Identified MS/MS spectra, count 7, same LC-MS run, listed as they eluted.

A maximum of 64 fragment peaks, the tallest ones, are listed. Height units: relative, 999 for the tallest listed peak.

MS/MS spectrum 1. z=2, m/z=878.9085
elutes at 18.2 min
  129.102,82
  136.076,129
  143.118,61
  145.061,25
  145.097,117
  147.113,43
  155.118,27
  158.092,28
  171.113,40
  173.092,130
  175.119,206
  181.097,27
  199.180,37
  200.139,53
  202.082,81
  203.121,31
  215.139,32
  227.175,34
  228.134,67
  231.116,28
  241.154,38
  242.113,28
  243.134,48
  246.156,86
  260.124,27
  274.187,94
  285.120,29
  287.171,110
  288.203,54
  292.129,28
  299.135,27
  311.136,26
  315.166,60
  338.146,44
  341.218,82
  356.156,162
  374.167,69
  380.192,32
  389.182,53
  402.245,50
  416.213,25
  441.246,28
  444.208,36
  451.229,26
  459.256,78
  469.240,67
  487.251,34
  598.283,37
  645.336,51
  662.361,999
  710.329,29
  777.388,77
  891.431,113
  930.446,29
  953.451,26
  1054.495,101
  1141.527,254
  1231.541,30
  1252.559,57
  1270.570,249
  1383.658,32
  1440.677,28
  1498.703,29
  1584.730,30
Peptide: TASGGIESYNDPYQVR
Confidence: near certain
Identified fragments:
136.08: immonium Y
143.12: int. GI-CO
145.06: int. SG
145.10: a2
158.09: y1-NH3
171.11: int. GI
173.09: b2
175.12: y1
200.14: int. QV-CO
202.08: int. SGG
215.14: int. IE-CO
228.13: int. QV
242.11: b3-H2O
243.13: int. IE
260.12: b3
274.19: y2
292.13: int. YQ
299.14: b4-H2O
315.17: int. SGGI
356.16: b5-H2O
374.17: b5
389.18: int. PYQ
402.25: y3
459.26: a6
469.24: b6-H2O
487.25: b6
598.28: b7-H2O
645.34: y5-NH3
662.36: y5
777.39: y6
891.43: y7
1054.50: y8
1141.53: y9
1252.56: y10-H2O
1270.57: y10
1383.66: y11
1440.68: y12
1584.73: y14

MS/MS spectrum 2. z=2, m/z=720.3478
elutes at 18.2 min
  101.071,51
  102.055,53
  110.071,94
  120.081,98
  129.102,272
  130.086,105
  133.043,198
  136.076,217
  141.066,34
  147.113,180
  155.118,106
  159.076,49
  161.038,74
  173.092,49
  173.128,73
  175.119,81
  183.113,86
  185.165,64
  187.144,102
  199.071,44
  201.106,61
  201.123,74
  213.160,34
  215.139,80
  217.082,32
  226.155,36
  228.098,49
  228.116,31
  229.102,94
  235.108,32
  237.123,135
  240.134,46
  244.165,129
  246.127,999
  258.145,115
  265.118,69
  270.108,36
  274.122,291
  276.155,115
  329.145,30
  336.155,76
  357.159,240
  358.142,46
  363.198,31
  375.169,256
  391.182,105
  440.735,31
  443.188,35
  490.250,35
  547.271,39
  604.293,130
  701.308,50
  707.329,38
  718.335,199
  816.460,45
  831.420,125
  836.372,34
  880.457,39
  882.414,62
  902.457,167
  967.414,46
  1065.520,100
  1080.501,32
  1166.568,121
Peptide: C[+57.0215]LTYAINGGVDEK
Confidence: near certain
Identified fragments:
102.06: immonium E
129.10: y1-H2O
130.09: y1-NH3
133.04: a1
136.08: immonium Y
147.11: y1
187.14: int. LT-CO
215.14: int. LT
235.11: int. YA
237.12: int. TY-CO
246.13: a2
258.15: y2-H2O
265.12: int. TY
274.12: b2
276.16: y2
329.15: int. GGVD
336.16: int. TYA
357.16: b3-H2O
375.17: b3
391.18: y3
490.25: y4
547.27: y5
604.29: y6
701.31: y7-NH3
718.34: y7
831.42: y8
902.46: y9
1065.52: y10
1166.57: y11

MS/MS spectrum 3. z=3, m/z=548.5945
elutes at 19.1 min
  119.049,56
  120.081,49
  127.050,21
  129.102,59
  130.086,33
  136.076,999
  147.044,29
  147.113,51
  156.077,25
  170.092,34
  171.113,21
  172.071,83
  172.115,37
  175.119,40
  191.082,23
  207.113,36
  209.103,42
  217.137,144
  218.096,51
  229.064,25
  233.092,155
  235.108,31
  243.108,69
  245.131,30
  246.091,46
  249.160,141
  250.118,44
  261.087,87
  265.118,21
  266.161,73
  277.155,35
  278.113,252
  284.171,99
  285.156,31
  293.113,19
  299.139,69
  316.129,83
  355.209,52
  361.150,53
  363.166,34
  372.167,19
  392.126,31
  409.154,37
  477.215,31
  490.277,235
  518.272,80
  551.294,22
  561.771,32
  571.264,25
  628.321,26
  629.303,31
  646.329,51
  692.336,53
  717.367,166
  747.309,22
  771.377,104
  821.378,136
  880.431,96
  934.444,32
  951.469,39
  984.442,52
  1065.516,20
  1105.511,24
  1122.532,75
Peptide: YNMIGNAYAQYAHK
Confidence: near certain
Identified fragments:
129.10: y1-H2O
130.09: y1-NH3
136.08: immonium Y
147.11: y1
171.11: int. IG
172.07: int. GN
207.11: int. AY-CO
209.10: int. AH
217.14: int. MI-CO
218.10: int. NM-CO
235.11: int. AY
243.11: int. GNA
245.13: int. MI
246.09: int. NM
250.12: a2
261.09: b2-NH3
266.16: y2-H2O
278.11: b2
284.17: y2
285.16: int. IGN
355.21: y3
363.17: int. YAQ
372.17: int. YAH
392.13: b3-NH3
409.15: b3
518.27: y4
561.77: y10²⁺
629.30: y5-NH3
646.33: y5
717.37: y6
747.31: b7-NH3
880.43: y7
934.44: y8-NH3
951.47: y8
1065.52: y9
1105.51: y10-NH3
1122.53: y10

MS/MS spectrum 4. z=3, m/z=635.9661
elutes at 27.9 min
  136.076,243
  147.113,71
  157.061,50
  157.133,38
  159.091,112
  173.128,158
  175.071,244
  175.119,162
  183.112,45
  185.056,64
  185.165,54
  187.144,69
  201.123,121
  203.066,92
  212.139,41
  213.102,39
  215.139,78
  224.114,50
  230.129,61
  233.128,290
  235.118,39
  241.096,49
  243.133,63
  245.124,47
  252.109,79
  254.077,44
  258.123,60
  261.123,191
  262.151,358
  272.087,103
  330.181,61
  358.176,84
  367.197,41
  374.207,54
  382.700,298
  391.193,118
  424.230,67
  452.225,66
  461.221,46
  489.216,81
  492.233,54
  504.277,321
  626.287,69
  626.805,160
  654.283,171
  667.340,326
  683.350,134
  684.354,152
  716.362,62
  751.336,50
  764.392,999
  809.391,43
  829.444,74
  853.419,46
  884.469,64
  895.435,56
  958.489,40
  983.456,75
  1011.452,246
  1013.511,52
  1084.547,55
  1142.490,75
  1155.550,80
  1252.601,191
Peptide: DSSLNHPPYMPYLESR
Confidence: near certain
Identified fragments:
136.08: immonium Y
173.13: int. SL-CO
175.07: a2
175.12: y1
183.11: int. SL-H2O
185.06: b2-H2O
201.12: int. SL
203.07: b2
215.14: int. LE-CO
224.11: int. NH-CO
233.13: int. PY-CO
235.12: int. HP
243.13: int. LE
245.12: y2-NH3
252.11: int. NH
261.12: int. PY
262.15: y2
272.09: b3-H2O
358.18: int. PPY
374.21: int. PYL
382.70: y6²⁺
391.19: y3
452.23: int. SLNH
489.22: int. PPYM
504.28: y4
626.29: a6
626.81: y10²⁺
654.28: b6
667.34: y5
751.34: b7
764.39: y6
895.44: y7
983.46: a9
1011.45: b9
1142.49: b10
1155.55: y9
1252.60: y10

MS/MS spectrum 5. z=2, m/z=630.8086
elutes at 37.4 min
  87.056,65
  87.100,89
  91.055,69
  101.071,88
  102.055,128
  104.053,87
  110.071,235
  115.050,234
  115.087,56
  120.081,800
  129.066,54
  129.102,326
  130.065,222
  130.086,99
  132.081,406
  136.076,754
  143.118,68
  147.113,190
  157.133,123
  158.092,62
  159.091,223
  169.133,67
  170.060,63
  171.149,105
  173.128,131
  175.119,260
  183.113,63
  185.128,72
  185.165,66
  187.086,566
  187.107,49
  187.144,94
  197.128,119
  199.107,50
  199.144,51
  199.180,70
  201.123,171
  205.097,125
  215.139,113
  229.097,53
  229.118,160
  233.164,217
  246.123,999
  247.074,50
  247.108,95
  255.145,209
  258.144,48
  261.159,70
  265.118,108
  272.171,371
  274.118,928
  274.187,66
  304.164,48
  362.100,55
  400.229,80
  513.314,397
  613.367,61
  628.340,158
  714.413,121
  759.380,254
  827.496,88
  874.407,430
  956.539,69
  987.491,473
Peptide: SWLDMDLQPR
Confidence: near certain
Identified fragments:
101.07: immonium Q
104.05: immonium M
158.09: y1-NH3
159.09: immonium W
175.12: y1
201.12: int. LD-CO
229.12: int. LD
246.12: a2
247.07: int. DM
255.15: y2-NH3
272.17: y2
274.12: b2
362.10: int. DMD
400.23: y3
513.31: y4
628.34: y5
759.38: y6
874.41: y7
987.49: y8

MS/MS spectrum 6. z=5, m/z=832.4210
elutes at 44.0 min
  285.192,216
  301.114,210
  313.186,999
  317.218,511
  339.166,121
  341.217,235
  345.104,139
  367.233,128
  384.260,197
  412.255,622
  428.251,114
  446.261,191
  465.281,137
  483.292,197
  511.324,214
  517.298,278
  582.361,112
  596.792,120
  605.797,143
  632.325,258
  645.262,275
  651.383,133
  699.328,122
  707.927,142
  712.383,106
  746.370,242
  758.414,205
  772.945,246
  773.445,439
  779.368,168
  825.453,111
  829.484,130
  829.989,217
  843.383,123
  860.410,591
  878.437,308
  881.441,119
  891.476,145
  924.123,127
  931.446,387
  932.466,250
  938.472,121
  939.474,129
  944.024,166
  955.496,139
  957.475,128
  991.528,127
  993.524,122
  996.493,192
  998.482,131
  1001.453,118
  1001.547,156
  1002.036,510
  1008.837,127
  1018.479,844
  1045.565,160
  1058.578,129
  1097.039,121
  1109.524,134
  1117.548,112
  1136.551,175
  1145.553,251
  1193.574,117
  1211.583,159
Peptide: AVAAVVAFIKDHAEQVDDNYDKIEQVATVSANNDAEIGK
Confidence: very likely
Identified fragments:
285.19: a4
301.11: int. NDA
313.19: b4
317.22: y3
341.22: int. VAAV
345.10: int. DDN
384.26: a5
412.26: b5
428.25: y4-H2O
446.26: y4
511.32: b6
517.30: y5
582.36: b7
632.33: y6
746.37: y7
825.45: b16²⁺
843.38: y8-NH3
860.41: y8
881.44: b24³⁺
924.12: b25³⁺
931.45: y9
1001.45: y10-NH3
1018.48: y10
1117.55: y11
1136.55: b21²⁺

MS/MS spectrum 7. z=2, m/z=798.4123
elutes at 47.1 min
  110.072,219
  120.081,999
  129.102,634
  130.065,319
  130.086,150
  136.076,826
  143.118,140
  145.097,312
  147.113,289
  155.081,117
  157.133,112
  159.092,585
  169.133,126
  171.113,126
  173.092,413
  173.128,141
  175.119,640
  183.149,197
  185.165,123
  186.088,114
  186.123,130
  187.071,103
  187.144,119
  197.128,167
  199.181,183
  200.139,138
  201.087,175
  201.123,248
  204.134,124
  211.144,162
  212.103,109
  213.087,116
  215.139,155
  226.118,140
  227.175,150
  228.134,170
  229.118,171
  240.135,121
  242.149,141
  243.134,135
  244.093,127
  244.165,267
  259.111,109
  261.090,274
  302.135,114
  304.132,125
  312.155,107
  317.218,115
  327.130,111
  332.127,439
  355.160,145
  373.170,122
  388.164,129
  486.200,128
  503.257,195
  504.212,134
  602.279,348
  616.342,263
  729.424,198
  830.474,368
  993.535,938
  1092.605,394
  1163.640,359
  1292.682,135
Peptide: TAMEAVYTLLNVDR
Confidence: near certain
Identified fragments:
136.08: immonium Y
145.10: a2
155.08: b2-H2O
173.09: b2
175.12: y1
304.13: b3
332.13: int. AME
486.20: b5-H2O
503.26: y4
504.21: b5
616.34: y5
729.42: y6
830.47: y7
993.54: y8
1092.61: y9
1163.64: y10
1292.68: y11

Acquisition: The digestion used trypsin. Peptides were fragmented with HCD and the spectra were recorded on Q Exactive.